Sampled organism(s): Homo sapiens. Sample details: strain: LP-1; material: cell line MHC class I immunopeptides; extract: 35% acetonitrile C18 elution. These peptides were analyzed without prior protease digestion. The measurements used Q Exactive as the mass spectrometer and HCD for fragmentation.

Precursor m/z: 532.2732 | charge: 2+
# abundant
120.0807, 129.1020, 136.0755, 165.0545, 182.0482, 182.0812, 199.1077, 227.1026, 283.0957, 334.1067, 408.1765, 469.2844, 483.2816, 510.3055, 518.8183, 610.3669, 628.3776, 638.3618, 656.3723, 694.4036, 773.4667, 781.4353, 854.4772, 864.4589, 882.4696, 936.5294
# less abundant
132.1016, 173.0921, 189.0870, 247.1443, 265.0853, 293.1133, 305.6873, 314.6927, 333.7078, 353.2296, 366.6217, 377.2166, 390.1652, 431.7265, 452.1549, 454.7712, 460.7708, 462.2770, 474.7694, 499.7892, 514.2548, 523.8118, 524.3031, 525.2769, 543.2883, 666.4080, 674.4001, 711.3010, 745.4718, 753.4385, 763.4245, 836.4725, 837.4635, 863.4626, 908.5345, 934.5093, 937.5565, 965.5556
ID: EAVRSIPEY (99%)
Formula: C47H74N12O16; Monoisotopic mass: 1062.5346 Da; Error: -2.6 ppm; Share of listed intensity explained: 34%; Backbone bonds with an ion: 5 of 8; Neutral mass: 1062.532 Da; Order taken from the database: E1-A2, V3-S5
Fragment annotation: {"b6+": 656.3723, "b8+": 882.4696, "y1+": 182.0812, "Imm-Y": 136.0755, "b6-H2O+": 638.3618, "y3+": 408.1765, "a6+": 628.3776, "a8+": 854.4772, "b8-H2O+": 864.4589, "b5+": 543.2883, "y2-H2O+": 293.1133, "b5-H2O+": 525.2769, "y3-H2O+": 390.1652, "y7+": 863.4626, "a2+": 173.0921, "b7++": 377.2166}